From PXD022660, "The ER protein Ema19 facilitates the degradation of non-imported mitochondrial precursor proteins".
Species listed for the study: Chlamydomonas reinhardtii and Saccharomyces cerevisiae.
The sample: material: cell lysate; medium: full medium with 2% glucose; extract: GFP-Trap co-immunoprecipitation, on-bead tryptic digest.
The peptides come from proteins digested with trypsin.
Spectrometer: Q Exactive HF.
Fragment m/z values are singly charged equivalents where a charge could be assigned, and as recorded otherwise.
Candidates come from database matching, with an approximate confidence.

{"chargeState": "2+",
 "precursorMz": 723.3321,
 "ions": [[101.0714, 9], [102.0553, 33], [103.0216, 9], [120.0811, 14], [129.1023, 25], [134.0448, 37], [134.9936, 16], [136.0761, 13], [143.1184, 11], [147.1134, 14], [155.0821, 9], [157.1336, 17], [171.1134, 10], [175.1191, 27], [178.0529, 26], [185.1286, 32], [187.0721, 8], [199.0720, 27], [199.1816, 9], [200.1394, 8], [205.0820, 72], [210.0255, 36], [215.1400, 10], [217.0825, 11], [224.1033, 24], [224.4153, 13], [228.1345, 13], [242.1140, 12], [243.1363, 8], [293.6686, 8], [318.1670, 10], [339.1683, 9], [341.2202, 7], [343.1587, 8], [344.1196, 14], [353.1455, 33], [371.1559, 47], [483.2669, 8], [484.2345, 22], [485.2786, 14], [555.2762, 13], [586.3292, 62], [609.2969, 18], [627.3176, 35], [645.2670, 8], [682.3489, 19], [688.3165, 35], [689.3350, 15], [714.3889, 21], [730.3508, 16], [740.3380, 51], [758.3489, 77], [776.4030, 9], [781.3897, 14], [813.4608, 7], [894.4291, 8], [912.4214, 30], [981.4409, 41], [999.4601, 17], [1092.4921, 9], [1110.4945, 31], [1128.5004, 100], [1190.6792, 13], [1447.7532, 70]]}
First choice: LGLGGGGDMPGSELAD (confidence 99%)
Mods: none | Monoisotopic mass: 1444.6504 Da | Precursor mass error: -0.5 ppm | Explained intensity: 58% | Cleavage: one end was not made by the enzyme | Order not shown by the fragments: L1-G2, L3-G4, G5-D8, P10-G11
Ions assigned:
* 102.06 = imm(E)
* 134.04 = y1
* 143.12 = a2
* 155.08 = int. PG
* 157.13 = int. LA-CO
* 171.11 = b2
* 185.13 = int. LA
* 187.07 = y2-H2O
* 199.07 = int. SE-H2O
* 205.08 = y2
* 215.14 = int. EL-CO
* 217.08 = int. SE
* 224.10 = int. PGS-H2O
* 228.13 = int. GLG
* 242.11 = int. PGS
* 243.14 = int. EL
* 318.17 = y3
* 341.22 = b4
* 371.16 = int. PGSE
* 555.28 = int. PGSELA
* 609.30 = b8-H2O
* 627.32 = b8
* 688.32 = y7
* 740.34 = b9-H2O
* 758.35 = b9
* 912.42 = b11
* 981.44 = b12-H2O
* 999.46 = b12
* 1110.49 = b13-H2O
* 1128.50 = b13